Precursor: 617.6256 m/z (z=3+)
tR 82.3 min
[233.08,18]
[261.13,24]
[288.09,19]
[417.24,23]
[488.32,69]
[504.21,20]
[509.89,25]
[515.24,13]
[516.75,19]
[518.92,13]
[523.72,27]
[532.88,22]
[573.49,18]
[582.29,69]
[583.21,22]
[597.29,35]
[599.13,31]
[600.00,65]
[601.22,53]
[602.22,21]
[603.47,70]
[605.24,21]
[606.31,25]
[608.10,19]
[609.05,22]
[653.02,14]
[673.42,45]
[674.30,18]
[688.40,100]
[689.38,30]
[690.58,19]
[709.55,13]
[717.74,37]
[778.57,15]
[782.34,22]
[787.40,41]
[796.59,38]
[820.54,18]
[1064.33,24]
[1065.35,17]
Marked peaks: 288.09 y(2) +LR; 417.24 y(3) +E; 488.32 y(4) +A; 688.40 y(6) +SL; 787.40 y(7) +V; 504.21 b(5); 1064.33 b(10); 532.88 b(10)²⁺; 582.29 b(11)²⁺ +V; 717.74 b(14)²⁺ +SLA; 782.34 b(15)²⁺ +E; 523.72 b(10)-H2O²⁺; 673.42 b(13)-H2O²⁺; 573.49 y(10)²⁺ or b(11)-H2O²⁺; 689.38 y(6)+i; 1065.35 b(10)+i
Putative peptide: M(+15.99)DLAGDSDGWVSLAELR, probability 99%
Monoisotopic mass: 1849.8516 Da; Precursor error: +1.8 ppm; Intensity explained: 48%; Bond coverage: 6 of 16; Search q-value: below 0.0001; Protein's organism: Mus musculus; Residues the ladder does not order: M1-G5, D6-W10, S12-L13, L16-R17

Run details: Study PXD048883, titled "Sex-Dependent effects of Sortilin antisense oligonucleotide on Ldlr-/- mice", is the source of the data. This sample is of Mus musculus origin. The sample: material: aortic arch; genotype: Ldlr knockout; medium: high-fat diet; time: 15 weeks of treatment; treatment: control antisense oligonucleotide (ASO-CT). Proteolysis was carried out with trypsin. The fragmentation method was CID, and the measurements were made on Orbitrap Fusion Lumos. Expect fragment mass errors of up to 0.5 m/z.